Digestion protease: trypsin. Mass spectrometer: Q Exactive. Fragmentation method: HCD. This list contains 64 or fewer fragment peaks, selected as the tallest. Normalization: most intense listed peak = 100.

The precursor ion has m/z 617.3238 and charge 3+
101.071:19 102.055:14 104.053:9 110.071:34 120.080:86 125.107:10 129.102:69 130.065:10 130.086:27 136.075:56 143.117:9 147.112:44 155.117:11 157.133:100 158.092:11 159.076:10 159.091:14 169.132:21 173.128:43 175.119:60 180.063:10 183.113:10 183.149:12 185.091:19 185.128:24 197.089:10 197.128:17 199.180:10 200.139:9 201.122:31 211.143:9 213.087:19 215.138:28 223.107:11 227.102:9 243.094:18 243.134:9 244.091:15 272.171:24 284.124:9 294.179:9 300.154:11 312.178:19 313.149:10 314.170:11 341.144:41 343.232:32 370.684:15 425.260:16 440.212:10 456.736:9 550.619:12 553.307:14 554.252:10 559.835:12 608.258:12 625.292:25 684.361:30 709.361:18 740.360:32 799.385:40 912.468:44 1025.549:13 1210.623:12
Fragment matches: y_1 175.12 | y_2 312.18 | y_3 425.26 | y_5 684.36 | y_6 799.39 | y_7 912.47 | y_7^2 456.74 | y_8 1025.55 | y_10 1210.62 | y_14^3 550.62 | b_2 201.12 | y_1-NH3 158.09 | b_2-H2O 183.11 | a_2 173.13 | int. PDQ 341.14 | int. PDQV 440.21 | int. PDQVN 554.25 | int. PDQVNA 625.29 | Imm-Q 101.07 | Imm-M 104.05 | Imm-H 110.07
Proposed peptide: LSPDQVNAILDMQLHR
Reliability: confident
Precursor error: -1.1 ppm | Matched intensity: 35% | Bond coverage: 9 of 15